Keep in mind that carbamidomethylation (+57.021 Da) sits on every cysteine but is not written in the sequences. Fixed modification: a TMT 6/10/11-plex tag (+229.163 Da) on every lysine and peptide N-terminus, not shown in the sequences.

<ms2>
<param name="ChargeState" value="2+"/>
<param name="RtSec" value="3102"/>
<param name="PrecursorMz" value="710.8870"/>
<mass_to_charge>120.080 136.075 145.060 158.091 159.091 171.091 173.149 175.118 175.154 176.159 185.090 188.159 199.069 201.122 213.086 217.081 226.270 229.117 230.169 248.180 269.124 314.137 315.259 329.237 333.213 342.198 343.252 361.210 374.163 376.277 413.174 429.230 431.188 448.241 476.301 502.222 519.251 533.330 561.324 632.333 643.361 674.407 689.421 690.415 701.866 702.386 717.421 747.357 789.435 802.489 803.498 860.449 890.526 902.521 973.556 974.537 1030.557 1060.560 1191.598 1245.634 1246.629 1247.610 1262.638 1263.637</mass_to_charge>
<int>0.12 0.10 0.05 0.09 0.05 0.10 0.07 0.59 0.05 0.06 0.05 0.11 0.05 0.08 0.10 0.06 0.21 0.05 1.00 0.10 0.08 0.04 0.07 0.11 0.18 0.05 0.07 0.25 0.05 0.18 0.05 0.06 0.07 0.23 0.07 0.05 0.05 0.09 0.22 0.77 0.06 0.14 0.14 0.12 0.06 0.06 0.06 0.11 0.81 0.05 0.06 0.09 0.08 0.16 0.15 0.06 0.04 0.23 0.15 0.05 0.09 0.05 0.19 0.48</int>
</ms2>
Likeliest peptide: MSLIDLAGSER, probability 99%
Mods: only the fixed ones
Monoisotopic mass: 1419.7595 Da
Mass error: -0.0 ppm
Bond coverage: 8 of 10
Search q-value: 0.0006
Neutral mass: 1419.759 Da
Residues whose order the peaks leave open: G8-E10
Ion assignments:
  175.118 y1
  519.251 y5
  632.333 y6
  747.357 y7
  860.449 y8
  1060.560 y10
  361.210 b1
  448.241 b2
  561.324 b3
  674.407 b4
  789.435 b5
  902.521 b6
  973.556 b7
  158.091 y1-17
  374.163 y3-17
  431.188 y4-17
  502.222 y5-17
  333.213 a1
  533.330 a3
  145.060 internal GS
  199.069 internal SE-18
  201.122 internal SL
  217.081 internal SE
  229.117 internal ID
  429.230 internal SLID
  230.169 intact tag

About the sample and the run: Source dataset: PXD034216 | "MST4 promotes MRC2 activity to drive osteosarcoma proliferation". Species: Homo sapiens. Sample conditions: strain: SaOS-2; material: osteosarcoma cells; tmt mix: MST4 overexpression and empty vector control, three replicates each. For digestion, trypsin was used. MS/MS on Orbitrap Fusion, fragmentation by HCD.